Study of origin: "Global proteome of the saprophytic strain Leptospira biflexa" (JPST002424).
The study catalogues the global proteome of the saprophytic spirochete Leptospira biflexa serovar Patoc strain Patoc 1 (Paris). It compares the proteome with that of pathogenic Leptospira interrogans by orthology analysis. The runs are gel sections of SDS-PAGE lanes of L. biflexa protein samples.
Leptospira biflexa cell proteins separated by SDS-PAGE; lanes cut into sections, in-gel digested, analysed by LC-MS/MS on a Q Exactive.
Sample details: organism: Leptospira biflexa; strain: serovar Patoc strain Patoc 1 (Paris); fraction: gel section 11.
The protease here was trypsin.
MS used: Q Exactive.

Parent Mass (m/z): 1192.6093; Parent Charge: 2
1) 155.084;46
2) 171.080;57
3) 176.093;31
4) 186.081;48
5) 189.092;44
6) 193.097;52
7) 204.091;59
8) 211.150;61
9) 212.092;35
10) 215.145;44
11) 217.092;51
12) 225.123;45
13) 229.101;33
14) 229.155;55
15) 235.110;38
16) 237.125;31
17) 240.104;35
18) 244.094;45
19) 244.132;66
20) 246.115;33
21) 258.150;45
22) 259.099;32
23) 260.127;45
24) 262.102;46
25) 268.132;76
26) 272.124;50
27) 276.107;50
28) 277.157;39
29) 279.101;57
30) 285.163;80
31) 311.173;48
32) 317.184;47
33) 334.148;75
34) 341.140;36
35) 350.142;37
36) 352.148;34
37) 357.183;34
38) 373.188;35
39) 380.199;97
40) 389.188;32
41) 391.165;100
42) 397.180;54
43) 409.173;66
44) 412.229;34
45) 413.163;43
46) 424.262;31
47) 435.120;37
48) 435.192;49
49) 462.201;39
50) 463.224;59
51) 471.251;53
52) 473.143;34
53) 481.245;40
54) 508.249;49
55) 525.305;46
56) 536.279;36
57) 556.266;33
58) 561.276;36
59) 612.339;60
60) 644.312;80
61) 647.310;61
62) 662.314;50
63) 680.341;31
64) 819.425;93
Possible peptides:
- YSTGVATLPLAAAAYDVGQETSAK (weak)
Peak assignments:
* 258.150 = internal-TGV
* 260.127 = internal-TSA
* 272.124 = internal-DVG
* 334.148 = b3-H2O
* 350.142 = internal-AYD
* 352.148 = b3
* 389.188 = y4-NH3
* 391.165 = b4-H2O
* 409.173 = b4
* 424.262 = internal-PLAAA
* 435.192 = internal-YDVG
* 508.249 = b5
* 561.276 = b6-H2O
* 647.310 = y13-NH3++
* 662.314 = b7-H2O
* 680.341 = b7
* 819.425 = y8